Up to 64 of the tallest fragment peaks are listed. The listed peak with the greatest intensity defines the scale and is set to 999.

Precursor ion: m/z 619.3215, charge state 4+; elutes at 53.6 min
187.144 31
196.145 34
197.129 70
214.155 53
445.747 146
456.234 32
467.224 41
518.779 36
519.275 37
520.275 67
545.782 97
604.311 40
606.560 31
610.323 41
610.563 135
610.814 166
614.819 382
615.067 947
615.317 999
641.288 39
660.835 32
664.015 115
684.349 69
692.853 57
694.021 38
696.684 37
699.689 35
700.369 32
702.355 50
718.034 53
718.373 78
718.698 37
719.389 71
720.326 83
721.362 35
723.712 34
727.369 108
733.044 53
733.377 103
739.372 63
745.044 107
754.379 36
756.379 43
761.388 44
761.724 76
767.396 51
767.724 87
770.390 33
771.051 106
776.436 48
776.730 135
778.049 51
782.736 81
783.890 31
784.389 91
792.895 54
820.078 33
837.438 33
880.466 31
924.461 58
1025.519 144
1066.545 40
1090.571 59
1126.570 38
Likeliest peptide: QLQDEMLRRVDAENRLQTMK - 90%
Modifications: none
Calculated mass: 2473.2530 Da
Error: +1.6 ppm
Explained intensity: 61%
Bonds covered: 9 of 19
Source protein: Prelamin-A/C (LMNA, P02545)
Location: 182-201
Organism: Homo sapiens
Observed mass: 2473.257 Da
Residues whose order the peaks leave open: E5-D11, A12-E13, R15-T18
Annotated peaks: a2 214.155 | y7++ 445.747 | b4-H2O 467.224 | y9++ 545.782 | precursor-H2O++++ 614.819 | precursor-NH3++++ 615.067 | precursor-NH3++++ 13C 615.317 | y16+++ 664.015 | b11-NH3++ 684.349 | b11++ 692.853 | y17+++ 702.355 | b18+++ 733.044 | b18+++ 13C 733.377 | y18+++ 745.044 | y6 776.436 | b19+++ 776.730 | y19+++ 782.736 | b13-H2O++ 783.890 | b13-NH3++ 784.389 | b13++ 792.895 | y9 1090.571

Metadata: Material from Homo sapiens was analysed. Experimental condition: strain: U2OS; treatment: untreated; time: 0 h; extract: His10-SUMO-2 conjugate purification (denaturing). The peptides result from digestion with trypsin. Fragmentation | HCD.